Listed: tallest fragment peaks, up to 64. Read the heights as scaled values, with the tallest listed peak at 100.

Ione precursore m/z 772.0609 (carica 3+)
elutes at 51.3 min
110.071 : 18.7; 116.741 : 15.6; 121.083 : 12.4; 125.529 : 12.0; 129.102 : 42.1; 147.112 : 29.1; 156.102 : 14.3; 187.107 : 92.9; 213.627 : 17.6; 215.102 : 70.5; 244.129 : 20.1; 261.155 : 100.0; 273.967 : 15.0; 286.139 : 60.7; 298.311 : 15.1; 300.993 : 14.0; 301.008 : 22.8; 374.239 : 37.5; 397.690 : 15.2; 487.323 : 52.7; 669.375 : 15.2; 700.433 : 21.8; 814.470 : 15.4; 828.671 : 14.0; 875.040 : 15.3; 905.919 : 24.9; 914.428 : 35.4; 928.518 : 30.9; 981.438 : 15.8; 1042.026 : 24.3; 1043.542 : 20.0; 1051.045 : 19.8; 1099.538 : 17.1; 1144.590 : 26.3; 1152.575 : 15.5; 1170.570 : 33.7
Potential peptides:
- DVAIFHK[Lactyl]DTATDNNNVLINK, probability 85%
Chemical formula: C100H160N28O35 | Calculated mass: 2313.1601 Da | Explained intensity: 77% | Bonds covered: 12 of 19 | Source protein: Allergen Cr-PI-like (LOC113204018, A0A6J1S6G5) | Position in protein: 694-713
Peak identities: [(261.16, "y2"), (187.11, "a2"), (215.10, "b2"), (286.14, "b3"), (487.32, "y4"), (129.10, "y1-H2O"), (374.24, "y3"), (914.43, "b16++"), (1170.57, "b10"), (928.52, "y8"), (147.11, "y1"), (1144.59, "y10"), (905.92, "b16-NH3++"), (1042.03, "y18-NH3++"), (700.43, "y6"), (244.13, "y2-NH3"), (1043.54, "y9"), (110.07, "H immonium"), (1099.54, "b9"), (1152.58, "b10-H2O"), (814.47, "y7")]

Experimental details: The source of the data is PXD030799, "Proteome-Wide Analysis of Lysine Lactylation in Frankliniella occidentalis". organism=Frankliniella sp. BIOUG14947-G11. Whole thrips ground in liquid nitrogen, urea lysis, TCA precipitation, trypsin digestion, anti-L-lactyllysine antibody immunoaffinity enrichment; nanoLC reversed-phase C18, 60 min gradient, Orbitrap data-dependent MS/MS (HCD). Recorded for this sample: material: whole insect; extract: anti-lactyllysine immunoaffinity enrichment. Digestion of the proteins employed trypsin. Tandem mass spectra were obtained on Q Exactive HF by means of HCD fragmentation.